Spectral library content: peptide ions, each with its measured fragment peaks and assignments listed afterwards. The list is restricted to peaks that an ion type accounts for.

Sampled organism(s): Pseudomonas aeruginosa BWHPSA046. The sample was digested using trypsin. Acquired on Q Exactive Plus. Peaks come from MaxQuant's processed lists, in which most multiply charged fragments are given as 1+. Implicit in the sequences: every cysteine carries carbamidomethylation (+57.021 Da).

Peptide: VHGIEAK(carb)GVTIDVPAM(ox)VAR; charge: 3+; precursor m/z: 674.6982
(175.119,20) <y1>;
(237.135,10) <b2>;
(246.157,25) <y2>;
(330.167,11) <int. TID>;
(330.679,13) <y6++>;
(389.182,60) <int. AM(ox)VA>;
(596.352,38) <y6-CH4SO>;
(607.319,9) <b6>;
(660.349,100) <y6>;
(695.420,6) <y7-CH4SO>;
(759.418,13) <y7>;
(761.400,9) <b7-NH3>;
(778.415,9) <b7>;
(810.446,13) <y8-CH4SO>;
(818.419,10) <b8-NH3>;
(835.445,13) <b8>;
(874.446,42) <y8>;
(1024.578,7) <y10-CH4SO>;
(1088.563,11) <y10>
Confidence in the match: 0.90